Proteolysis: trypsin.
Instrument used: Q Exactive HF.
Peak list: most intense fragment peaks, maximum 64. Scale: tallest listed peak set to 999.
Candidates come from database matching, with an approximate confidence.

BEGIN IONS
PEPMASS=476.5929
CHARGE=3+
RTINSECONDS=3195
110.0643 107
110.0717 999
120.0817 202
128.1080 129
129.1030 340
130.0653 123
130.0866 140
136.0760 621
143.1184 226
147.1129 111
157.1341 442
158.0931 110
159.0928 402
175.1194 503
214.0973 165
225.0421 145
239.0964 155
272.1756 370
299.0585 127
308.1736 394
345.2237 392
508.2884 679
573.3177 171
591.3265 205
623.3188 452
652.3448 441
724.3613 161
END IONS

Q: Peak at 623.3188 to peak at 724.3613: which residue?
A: With a residue mass of 101.0477, threonine (T) matches the gap of 101.0425.

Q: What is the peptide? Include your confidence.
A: GIHPSVLTDYGLR
Probability: 99%

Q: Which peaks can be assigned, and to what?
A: 110.0717 (H immonium); 136.0760 (Y immonium); 143.1184 (a2+); 158.0931 (y1-NH3+); 175.1194 (y1+); 308.1736 (b3+); 345.2237 (y3+); 508.2884 (y4+); 573.3177 (b6-H2O+); 591.3265 (b6+); 623.3188 (y5+); 724.3613 (y6+)

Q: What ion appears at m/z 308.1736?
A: The signal at m/z 308.1736 corresponds to b3+, namely the first 3 residues (GIH), charge 1+.